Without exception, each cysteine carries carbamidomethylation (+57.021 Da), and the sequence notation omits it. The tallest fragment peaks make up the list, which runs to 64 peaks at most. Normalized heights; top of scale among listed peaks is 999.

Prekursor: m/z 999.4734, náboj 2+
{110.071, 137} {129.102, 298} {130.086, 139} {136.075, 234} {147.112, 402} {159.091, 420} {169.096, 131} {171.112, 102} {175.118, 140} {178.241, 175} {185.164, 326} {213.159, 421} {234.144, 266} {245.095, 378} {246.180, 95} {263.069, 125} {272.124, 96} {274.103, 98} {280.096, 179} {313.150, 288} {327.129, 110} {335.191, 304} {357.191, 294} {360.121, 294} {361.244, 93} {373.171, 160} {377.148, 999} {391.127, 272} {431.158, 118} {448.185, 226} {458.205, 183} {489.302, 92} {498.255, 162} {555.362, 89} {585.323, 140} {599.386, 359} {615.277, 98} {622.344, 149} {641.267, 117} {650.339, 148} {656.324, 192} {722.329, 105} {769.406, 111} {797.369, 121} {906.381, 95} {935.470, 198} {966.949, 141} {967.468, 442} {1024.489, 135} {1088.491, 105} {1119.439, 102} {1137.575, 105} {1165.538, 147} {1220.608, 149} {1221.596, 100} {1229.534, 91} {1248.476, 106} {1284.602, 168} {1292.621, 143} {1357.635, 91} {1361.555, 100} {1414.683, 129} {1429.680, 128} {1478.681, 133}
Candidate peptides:
  VAWVGHM[Oxidation]LGM[Oxidation]DISAYTSK (99%)
Mods: oxidation on M7 and oxidation on M10; Chemical formula: C88H136N22O27S2; Error: -3.2 ppm; Intensity explained: 40%; Bond coverage: 11 of 17; Observed mass: 1996.932 Da; Residues the ladder does not order: V1-A2, V4-H6, G9-D11, S13-A14
Annotated peaks: 147.112 (y1); 234.144 (y2); 335.191 (y3); 498.255 (y4); 656.324 (y6); 769.406 (y7); 1088.491 (y10); 171.112 (b2); 357.191 (b3); 650.339 (b6); 797.369 (b7); 1229.534 (b11); 615.277 (b11++); 129.102 (y1-H2O); 130.086 (y1-NH3); 967.468 (y9-CH4SO); 1024.489 (y10-CH4SO); 1137.575 (y11-CH4SO); 1284.602 (y12-CH4SO); 1478.681 (y14-CH4SO); 1165.538 (b11-CH4SO); 622.344 (a6); 110.071 (Imm-H); 136.075 (Imm-Y); 159.091 (Imm-W)

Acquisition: The sample derives from Prevotella intermedia ATCC 25611 = DSM 20706. Sample conditions: strain: ATCC 25611; medium: brain-heart infusion and tryptic soy broth with hemin, vitamin K and cysteine; time: 24 h growth. The proteins underwent trypsin digestion. Data were collected on Orbitrap Fusion Lumos.